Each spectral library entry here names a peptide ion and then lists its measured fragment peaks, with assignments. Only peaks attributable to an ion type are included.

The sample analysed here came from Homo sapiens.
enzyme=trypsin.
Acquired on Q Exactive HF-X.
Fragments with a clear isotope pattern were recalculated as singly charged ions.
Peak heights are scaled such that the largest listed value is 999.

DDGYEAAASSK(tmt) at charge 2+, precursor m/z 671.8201
```text
- (102.0552 | 87) [imm E]
- (115.0869 | 26) [int. AA-CO]
- (136.0761 | 999) [imm Y]
- (143.0821 | 43) [int. AA]
- (173.0562 | 35) [int. DG]
- (173.0926 | 30) [int. EA-CO]
- (183.0770 | 33) [int. EA-H2O]
- (193.0978 | 355) [int. GY-CO]
- (201.0875 | 64) [int. EA]
- (203.0669 | 77) [a2]
- (221.0927 | 150) [int. GY]
- (230.1710 | 559) [tag ion]
- (231.0619 | 414) [b2]
- (254.1132 | 40) [int. EAA-H2O]
- (265.1182 | 47) [int. YE-CO]
- (270.0730 | 63) [b3-H2O]
- (272.1241 | 41) [int. EAA]
- (288.0836 | 665) [b3]
- (293.1141 | 148) [int. YE]
- (336.1199 | 73) [int. DGY]
- (350.1356 | 70) [int. GYE]
- (364.1513 | 61) [int. YEA]
- (376.2768 | 350) [y1]
- (423.1521 | 155) [a4]
- (451.1461 | 59) [b4]
- (463.3091 | 450) [y2]
- (465.1621 | 30) [int. DGYE]
- (532.3306 | 31) [y3-H2O]
- (550.3414 | 842) [y3]
- (562.1796 | 26) [b5-H2O]
- (603.3683 | 39) [y4-H2O]
- (621.3788 | 830) [y4]
- (674.4049 | 35) [y5-H2O]
- (692.4163 | 591) [y5]
- (763.4536 | 453) [y6]
- (874.4871 | 61) [y7-H2O]
- (892.4965 | 204) [y7]
```
Confidence: very high, 99%

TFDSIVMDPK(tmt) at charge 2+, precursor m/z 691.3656
```text
- (120.0811 | 140) [imm F]
- (173.1290 | 41) [int. SI-CO]
- (183.1133 | 17) [int. SI-H2O]
- (201.1240 | 54) [int. SI]
- (203.0668 | 57) [int. DS]
- (221.1292 | 369) [a2]
- (230.1710 | 617) [tag ion]
- (231.1133 | 15) [b2-H2O]
- (249.1242 | 170) [b2]
- (263.1035 | 41) [int. FD]
- (298.1408 | 48) [int. DSI-H2O]
- (316.1513 | 21) [int. DSI]
- (332.1251 | 43) [int. FDS-H2O]
- (346.1414 | 23) [b3-H2O]
- (350.1357 | 26) [int. FDS]
- (364.1515 | 104) [b3]
- (376.2768 | 198) [y1]
- (433.1732 | 99) [b4-H2O]
- (451.1838 | 53) [b4]
- (473.3301 | 999) [y2]
- (546.2582 | 15) [b5-H2O]
- (588.3574 | 44) [y3]
- (719.3986 | 38) [y4]
- (818.4688 | 50) [y5]
```
Confidence: very high, 99%

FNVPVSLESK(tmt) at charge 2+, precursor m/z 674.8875
```text
- (120.0810 | 543) [imm F]
- (169.0973 | 12) [int. VS-H2O]
- (169.1339 | 549) [int. VP-CO]
- (173.1288 | 58) [int. SL-CO]
- (186.1242 | 23) [int. NV-CO]
- (187.1081 | 29) [int. VS]
- (197.1288 | 276) [int. VP]
- (201.1238 | 42) [int. SL]
- (214.1193 | 12) [int. NV]
- (230.1707 | 369) [tag ion]
- (234.1241 | 122) [a2]
- (243.1346 | 13) [int. LE]
- (245.0926 | 230) [b2-NH3]
- (262.1193 | 999) [b2]
- (266.1506 | 101) [int. PVS-H2O]
- (284.1611 | 214) [int. PVS]
- (344.1610 | 20) [b3-NH3]
- (361.1877 | 40) [b3]
- (376.2764 | 220) [y1]
- (397.2452 | 26) [int. PVSL]
- (441.2137 | 10) [b4-NH3]
- (458.2408 | 11) [b4]
- (463.3085 | 456) [y2]
- (526.2876 | 12) [int. PVSLE]
- (592.3516 | 378) [y3]
- (705.4359 | 187) [y4]
- (774.4573 | 33) [y5-H2O]
- (792.4684 | 570) [y5]
- (873.5270 | 11) [y6-H2O]
- (891.5371 | 123) [y6]
- (970.5792 | 37) [y7-H2O]
- (988.5901 | 389) [y7]
```
Confidence: very high, 99%

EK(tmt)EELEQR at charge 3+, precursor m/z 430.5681
```text
- (101.0711 | 59) [imm Q]
- (102.0552 | 827) [a1]
- (112.0871 | 85) [imm R-NH3]
- (158.0929 | 188) [y1-NH3]
- (175.1195 | 657) [y1]
- (230.1709 | 999) [tag ion]
- (286.1518 | 164) [y2-NH3]
- (414.2108 | 132) [y3-H2O]
- (415.1953 | 56) [y3-NH3]
- (432.2210 | 465) [y3]
- (469.2983 | 442) [b2-H2O]
- (487.3087 | 543) [b2]
- (545.3060 | 447) [y4]
- (598.3417 | 186) [b3-H2O]
- (616.3521 | 182) [b3]
- (656.3372 | 111) [y5-H2O]
- (674.3491 | 133) [y5]
- (727.3835 | 79) [b4-H2O]
```
Confidence: very high, 99%

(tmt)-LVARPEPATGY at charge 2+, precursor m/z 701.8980
```text
- (136.0760 | 54) [imm Y]
- (182.0817 | 113) [y1]
- (230.1709 | 372) [tag ion]
- (239.1032 | 84) [y2]
- (252.1349 | 25) [int. PAT-H2O]
- (270.1456 | 47) [int. PAT]
- (315.2601 | 94) [a1]
- (327.1672 | 23) [int. PATG]
- (340.1512 | 39) [y3]
- (343.2550 | 148) [b1]
- (442.3237 | 108) [b2]
- (490.2307 | 32) [y5-H2O]
- (496.8089 | 24) [b7++]
- (508.2415 | 108) [y5]
- (513.3611 | 49) [b3]
- (652.4362 | 205) [b4-NH3]
- (669.4617 | 69) [b4]
- (734.3380 | 26) [y7]
- (749.4891 | 52) [b5-NH3]
- (867.5632 | 158) [a6]
- (878.5319 | 185) [b6-NH3]
- (895.5582 | 217) [b6]
- (961.4768 | 48) [y9]
- (975.5835 | 23) [b7-NH3]
- (1035.6537 | 112) [a8]
- (1060.5449 | 102) [y10]
- (1063.6489 | 52) [b8]
- (1136.7014 | 89) [a9]
- (1146.6862 | 28) [b9-H2O]
- (1164.6987 | 32) [b9]
- (1193.7208 | 21) [a10]
- (1221.7188 | 38) [b10]
- (1402.7932 | 999) [precursor]
```
Confidence: very high, 99%